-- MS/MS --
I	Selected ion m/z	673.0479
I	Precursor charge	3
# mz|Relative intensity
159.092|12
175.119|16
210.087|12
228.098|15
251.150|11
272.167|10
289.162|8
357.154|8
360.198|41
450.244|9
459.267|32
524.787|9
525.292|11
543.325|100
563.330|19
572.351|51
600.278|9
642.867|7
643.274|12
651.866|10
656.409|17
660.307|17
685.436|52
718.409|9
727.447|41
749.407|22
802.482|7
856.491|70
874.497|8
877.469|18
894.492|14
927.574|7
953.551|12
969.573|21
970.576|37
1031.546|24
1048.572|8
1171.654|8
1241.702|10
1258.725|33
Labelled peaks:
159.09,immonium W
175.12,y(1)
251.15,b(2)
272.17,y(5)++
450.24,b(4)
524.79,b(8)++
525.29,b(8)++ isotope
543.33,y(5)
563.33,b(5)
656.41,y(6)
727.45,y(7)
749.41,b(6)
856.49,y(8)
877.47,b(7)
969.57,y(9)
1031.55,b(8)-NH3
1048.57,b(8)
Ranked matches:
* LHQALWQK[+43.0058]LEAIPSLAR: probable, 90%
PTMs: carbamylation on K8
Cleavages seen: 11 of 16
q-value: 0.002
Protein's organism: Pseudomonas aeruginosa
Observed mass: 2016.122 Da
Residues the ladder does not order: L1-H2, Q3-A4, P13-A16

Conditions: The biological source of the sample is Pseudomonas aeruginosa BWHPSA046. The sample: strain: PAO1; material: total cell lysate; extract: streptavidin enrichment of desthiobiotin-clicked proteins. Cleaved with trypsin. The spectra were recorded on Q Exactive Plus. Multiply charged fragments may be listed at their singly charged m/z, since the data were charge-deconvoluted.